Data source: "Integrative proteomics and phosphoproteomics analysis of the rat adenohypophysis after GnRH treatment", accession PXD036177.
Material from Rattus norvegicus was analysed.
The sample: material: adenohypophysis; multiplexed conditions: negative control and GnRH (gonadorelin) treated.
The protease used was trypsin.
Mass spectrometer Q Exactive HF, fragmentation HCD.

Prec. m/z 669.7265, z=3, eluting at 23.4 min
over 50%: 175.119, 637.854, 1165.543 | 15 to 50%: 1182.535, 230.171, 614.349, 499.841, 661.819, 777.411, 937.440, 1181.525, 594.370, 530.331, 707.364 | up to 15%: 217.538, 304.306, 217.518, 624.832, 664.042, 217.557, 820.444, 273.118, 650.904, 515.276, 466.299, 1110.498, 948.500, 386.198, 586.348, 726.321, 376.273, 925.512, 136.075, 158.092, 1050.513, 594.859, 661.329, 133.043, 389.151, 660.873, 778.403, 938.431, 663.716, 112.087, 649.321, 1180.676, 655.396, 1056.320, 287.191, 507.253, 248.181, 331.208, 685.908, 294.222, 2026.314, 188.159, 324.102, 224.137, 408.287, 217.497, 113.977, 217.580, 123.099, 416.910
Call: (tmt)-K(tmt)ATTAQQISLSSGTR, firm, 99%
Calculated mass: 2006.1526 Da
Matched intensity: 33%
Measured neutral mass: 2006.158 Da
Ions assigned: immonium R-17 = 112.087, y1-17 = 158.092, y1 = 175.119, intact tag = 230.171, b1^2+ = 294.222, b5^2+ = 466.299, y5 = 507.253, b6^2+ = 530.331, b7^2+ = 594.370, y12^2+ = 624.832, b8^2+ = 650.904, parent-18^3+ = 663.716, parent-17^3+ = 664.042, b9-17^2+ = 685.908, y7 = 707.364, y8 = 820.444, y9 = 948.500